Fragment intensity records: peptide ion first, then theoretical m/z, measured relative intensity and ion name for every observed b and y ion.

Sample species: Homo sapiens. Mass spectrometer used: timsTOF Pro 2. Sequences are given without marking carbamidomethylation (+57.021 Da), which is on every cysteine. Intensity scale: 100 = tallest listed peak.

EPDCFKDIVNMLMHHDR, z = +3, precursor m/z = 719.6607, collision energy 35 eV
282.635 ... 68 = y4(2+)
348.156 ... 70 = y5(2+)
404.698 ... 59 = y6(2+)
427.205 ... 47 = y3
470.218 ... 50 = y7(2+)
502.160 ... 43 = b4
527.240 ... 74 = y8(2+)
564.264 ... 100 = y4
576.774 ... 41 = y9(2+)
609.777 ... 50 = b10(2+)
633.316 ... 78 = y10(2+)
649.229 ... 20 = b5
675.297 ... 33 = b11(2+)
690.829 ... 52 = y11(2+)
695.304 ... 81 = y5
731.839 ... 40 = b12(2+)
754.877 ... 47 = y12(2+)
777.324 ... 48 = b6
808.388 ... 48 = y6
828.411 ... 45 = y13(2+)
892.351 ... 29 = b7
908.426 ... 38 = y14(2+)
939.429 ... 47 = y7
965.940 ... 55 = y15(2+)
991.932 ... 21 = b16(2+)
1005.435 ... 25 = b8
1053.472 ... 35 = y8
1104.503 ... 16 = b9
1152.540 ... 35 = y9
1218.546 ... 38 = b10
1349.586 ... 10 = b11

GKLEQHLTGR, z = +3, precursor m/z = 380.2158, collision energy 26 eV
292.169 ... 83 = y5(2+)
333.188 ... 44 = y3
420.720 ... 81 = y7(2+)
428.250 ... 100 = b4
446.272 ... 74 = y4
477.262 ... 64 = y8(2+)
556.309 ... 62 = b5
583.331 ... 52 = y5
711.390 ... 41 = y6
840.432 ... 66 = y7
953.516 ... 13 = y8

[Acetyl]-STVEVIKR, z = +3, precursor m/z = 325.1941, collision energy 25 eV
231.098 ... 78 = b2
303.214 ... 69 = y2
416.298 ... 100 = y3
515.366 ... 13 = y4
644.409 ... 46 = y5

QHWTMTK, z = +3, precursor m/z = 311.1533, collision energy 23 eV
226.606 ... 8 = b3(2+)
248.160 ... 71 = y2
266.125 ... 96 = b2
379.201 ... 82 = y3
402.197 ... 80 = y6(2+)
452.204 ... 75 = b3
480.249 ... 100 = y4
553.252 ... 9 = b4
666.328 ... 68 = y5

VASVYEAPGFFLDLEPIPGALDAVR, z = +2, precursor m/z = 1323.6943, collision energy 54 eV
274.187 ... 20 = y2
460.251 ... 36 = y4
520.277 ... 35 = b5
573.336 ... 29 = y5
649.319 ... 53 = b6
701.394 ... 34 = y7
720.356 ... 91 = b7
798.447 ... 100 = y8
817.409 ... 33 = b8
911.531 ... 38 = y9
1008.584 ... 60 = y10
1021.499 ... 16 = b10
1137.626 ... 5 = y11
1168.567 ... 28 = b11
1250.710 ... 31 = y12
1281.651 ... 20 = b12
1365.737 ... 28 = y13
1478.821 ... 31 = y14
1509.762 ... 25 = b14